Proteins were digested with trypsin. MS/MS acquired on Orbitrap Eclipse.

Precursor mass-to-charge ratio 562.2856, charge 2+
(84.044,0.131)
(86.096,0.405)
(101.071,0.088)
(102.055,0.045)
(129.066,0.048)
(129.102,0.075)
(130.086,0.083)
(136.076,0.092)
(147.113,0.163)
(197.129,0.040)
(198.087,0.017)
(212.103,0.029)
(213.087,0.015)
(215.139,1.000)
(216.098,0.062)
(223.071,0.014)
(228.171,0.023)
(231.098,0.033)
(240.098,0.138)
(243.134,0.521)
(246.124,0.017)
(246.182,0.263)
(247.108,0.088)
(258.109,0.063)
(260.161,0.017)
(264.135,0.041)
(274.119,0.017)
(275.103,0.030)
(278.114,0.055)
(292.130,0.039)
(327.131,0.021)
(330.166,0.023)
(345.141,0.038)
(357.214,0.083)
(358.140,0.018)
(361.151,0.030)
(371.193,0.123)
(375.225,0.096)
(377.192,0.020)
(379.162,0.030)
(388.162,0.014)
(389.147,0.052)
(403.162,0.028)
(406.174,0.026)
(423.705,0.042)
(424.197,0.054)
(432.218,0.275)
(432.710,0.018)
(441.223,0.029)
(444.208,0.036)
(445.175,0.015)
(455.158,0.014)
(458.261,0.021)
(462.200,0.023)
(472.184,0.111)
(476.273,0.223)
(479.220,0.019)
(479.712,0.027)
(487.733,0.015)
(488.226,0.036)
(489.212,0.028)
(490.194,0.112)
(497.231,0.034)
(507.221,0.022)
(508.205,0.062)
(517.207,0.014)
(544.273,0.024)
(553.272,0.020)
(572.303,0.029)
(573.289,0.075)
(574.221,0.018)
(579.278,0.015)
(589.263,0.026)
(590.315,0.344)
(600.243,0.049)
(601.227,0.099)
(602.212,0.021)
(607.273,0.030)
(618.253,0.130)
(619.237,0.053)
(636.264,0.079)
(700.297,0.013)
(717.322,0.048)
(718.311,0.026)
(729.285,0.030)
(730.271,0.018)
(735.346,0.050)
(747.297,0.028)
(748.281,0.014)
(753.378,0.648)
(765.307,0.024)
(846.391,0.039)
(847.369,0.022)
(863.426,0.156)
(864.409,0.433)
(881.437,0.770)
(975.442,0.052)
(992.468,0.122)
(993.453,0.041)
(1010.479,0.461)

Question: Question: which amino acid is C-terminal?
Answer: Lysine, i.e. K.

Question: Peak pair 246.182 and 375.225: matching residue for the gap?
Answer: That is a gap of 129.043, so it matches glutamate (E) (residue mass 129.043).

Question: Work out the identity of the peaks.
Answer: 215.139 [a2] | 881.437 [y7] | 753.378 [y6] | 243.134 [b2] | 1010.479 [y8] | 864.409 [y7-NH3] | 86.096 [imm L/I] | 590.315 [y5] | 432.218 [y7-H2O^2+] | 246.182 [y2] | 476.273 [y4] | 147.113 [y1] | 863.426 [y7-H2O] | 240.098 [int EQ-H2O] | 84.044 [imm E-H2O] | 371.193 [b3] | 992.468 [y8-H2O] | 375.225 [y3] | 136.076 [imm Y] | 101.071 [imm Q] | 130.086 [y1-NH3] | 357.214 [y3-H2O] | 573.289 [y5-NH3] | 129.102 [y1-H2O] | 258.109 [int EQ] | 216.098 [int NT] | 508.205 [int YNTE] | 278.114 [int YN] | 102.055 [imm E] | 993.453 [y8-NH3] | 264.135 [int QY-CO] | 292.130 [int QY] | 345.141 [int NTE] | 444.208 [int NTEV] | 497.231 [y8-NH3^2+] | 231.098 [int TE] | 379.162 [int YNT] | 361.151 [int YNT-H2O] | 572.303 [y5-H2O] | 441.223 [y7^2+] | 406.174 [int QYN] | 228.171 [y2-H2O] | 330.166 [int TEV] | 507.221 [int QYNT] | 458.261 [y4-H2O] | 327.131 [int NTE-H2O] | 377.192 [y6^2+] | 432.710 [y7-NH3^2+] | 198.087 [int NT-H2O] | 213.087 [int TE-H2O]

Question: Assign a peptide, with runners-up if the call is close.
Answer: IEQYNTEVK
Certainty: 0.99

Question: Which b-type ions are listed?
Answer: b2 and b3.